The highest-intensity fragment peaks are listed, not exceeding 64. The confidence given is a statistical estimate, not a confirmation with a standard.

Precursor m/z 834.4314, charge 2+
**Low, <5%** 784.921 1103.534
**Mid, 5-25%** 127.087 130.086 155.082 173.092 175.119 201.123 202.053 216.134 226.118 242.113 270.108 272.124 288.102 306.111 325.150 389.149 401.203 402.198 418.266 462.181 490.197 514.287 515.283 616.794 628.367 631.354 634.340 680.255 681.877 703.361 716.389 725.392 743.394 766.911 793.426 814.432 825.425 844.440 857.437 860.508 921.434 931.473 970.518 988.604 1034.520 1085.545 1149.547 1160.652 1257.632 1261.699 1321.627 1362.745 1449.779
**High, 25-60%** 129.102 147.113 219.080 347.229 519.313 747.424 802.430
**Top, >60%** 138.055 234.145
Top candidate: AM[+15.9949]STTGDKILDTALSK
Estimated confidence: 99%
Other possibilities: nothing close
Chemical formula: C69H122N18O27S
Source protein: Porphobilinogen deaminase (HMBS, P08397)
Protein's organism: Homo sapiens
Residues whose order the peaks leave open: A1-M2, G6-D7
Peaks accounted for:
y1	147.113
y2	234.145
y3	347.229
y4	418.266
y5	519.313
y6	634.340
y7	747.424
y8	860.508
y9	988.604
y11	1160.652
y12	1261.699
y12^2	631.354
y13	1362.745
y13^2	681.877
y14	1449.779
y14^2	725.392
b2	219.080
b3	306.111
b7	680.255
b9	921.434
b10	1034.520
b11	1149.547
b13	1321.627
y1-H2O	129.102
y1-NH3	130.086
y2-H2O	216.134
y14-H2O^2	716.389
b2-CH4SO	155.082
b3-CH4SO	242.113
b3-H2O	288.102
b4-H2O	389.149
b5-H2O	490.197
b9-CH4SO	857.437
b10-CH4SO	970.518
b11-CH4SO	1085.545
b12-H2O^2	616.794
b13-CH4SO	1257.632
prec-CH4SO^2	802.430
prec-H2O^2	825.425
internal-TA	173.092
internal-LS	201.123
internal-LDTA	401.203
internal-TGDK	402.198

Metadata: Species of origin: Homo sapiens. Recorded for this sample: clinical group: histologically normal; time: fetal; material: liver; extract: basic reversed-phase peptide fractionation; method: basic reversed-phase fractionation, LTQ Orbitrap Elite; fraction: 07. Fragmented by HCD.